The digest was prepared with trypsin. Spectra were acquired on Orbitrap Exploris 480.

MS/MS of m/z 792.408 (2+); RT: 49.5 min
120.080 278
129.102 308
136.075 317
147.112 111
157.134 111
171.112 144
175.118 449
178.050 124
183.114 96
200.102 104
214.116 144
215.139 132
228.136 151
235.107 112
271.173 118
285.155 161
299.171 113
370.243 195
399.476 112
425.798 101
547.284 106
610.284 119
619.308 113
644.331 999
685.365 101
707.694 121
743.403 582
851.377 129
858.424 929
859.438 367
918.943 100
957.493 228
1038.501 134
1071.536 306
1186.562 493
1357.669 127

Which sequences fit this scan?
AGVGLDNVDVPAATER
Confidence: firm

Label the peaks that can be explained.
171.112 (internal-GL), 175.118 (y1+), 214.116 (internal-NV), 228.136 (b3+), 285.155 (b4+), 547.284 (y5+), 610.284 (b7-NH3+), 644.331 (y6+), 743.403 (y7+), 858.424 (y8+), 957.493 (y9+), 1071.536 (y10+), 1186.562 (y11+)

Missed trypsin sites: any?
None.